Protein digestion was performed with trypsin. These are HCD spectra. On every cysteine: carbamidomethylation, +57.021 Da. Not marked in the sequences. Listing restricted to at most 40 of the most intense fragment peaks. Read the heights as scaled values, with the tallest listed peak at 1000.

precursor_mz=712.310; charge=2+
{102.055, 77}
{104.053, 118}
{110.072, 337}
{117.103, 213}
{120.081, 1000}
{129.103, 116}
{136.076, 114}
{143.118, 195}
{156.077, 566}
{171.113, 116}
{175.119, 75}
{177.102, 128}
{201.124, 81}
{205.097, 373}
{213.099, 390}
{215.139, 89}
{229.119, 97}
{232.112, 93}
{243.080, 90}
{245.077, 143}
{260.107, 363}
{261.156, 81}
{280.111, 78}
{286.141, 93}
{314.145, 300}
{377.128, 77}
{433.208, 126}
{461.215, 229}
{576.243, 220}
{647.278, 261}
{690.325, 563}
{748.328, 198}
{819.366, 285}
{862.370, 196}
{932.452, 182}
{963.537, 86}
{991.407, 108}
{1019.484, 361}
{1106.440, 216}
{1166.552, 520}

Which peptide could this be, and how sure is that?
FGLDENTADFTGH
Estimated probability: 0.99

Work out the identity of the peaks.
102.055 imm. E
110.072 imm. H
120.081 imm. F
143.118 internal GL-CO
156.077 y(1)
171.113 internal GL
177.102 a(2)
201.124 internal LD-CO
205.097 b(2)
213.099 y(2)
229.119 internal LD
245.077 internal DE
286.141 internal GLD
314.145 y(3)
433.208 b(4)
461.215 y(4)
576.243 y(5)
647.278 y(6)
748.328 y(7)
862.370 y(8)
991.407 y(9)
1106.440 y(10)

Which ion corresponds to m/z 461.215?
The peak at m/z 461.215 belongs to y(4), i.e. the last 4 residues (FTGH), charge 1+.

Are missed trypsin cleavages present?
Missed sites: 0.